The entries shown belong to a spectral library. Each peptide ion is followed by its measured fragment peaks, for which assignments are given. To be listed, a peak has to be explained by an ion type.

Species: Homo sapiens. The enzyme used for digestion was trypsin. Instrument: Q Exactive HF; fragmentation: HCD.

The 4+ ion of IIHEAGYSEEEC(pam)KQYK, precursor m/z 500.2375
(147.112,49%) y1
(199.180,20%) a2
(310.177,30%) y2
(364.231,33%) b3
(370.691,18%) y5^2+
(380.190,29%) internal-IHE
(395.166,29%) internal-HEAG
(421.209,21%) y3-NH3
(438.231,17%) y3
(490.727,44%) y7-H2O^2+
(493.277,23%) b4
(555.250,26%) y8-H2O^2+
(555.742,28%) y8-NH3^2+
(560.246,16%) internal-EC(pam)KQ
(564.252,17%) y8^2+
(566.329,20%) y4
(591.254,57%) y14^3+
(607.769,100%) y9^2+
(621.331,70%) b6
(740.371,42%) y5
(753.334,21%) y12^2+
(869.413,38%) y6
(998.459,40%) y7
(1214.536,19%) y9
Match probability: 0.99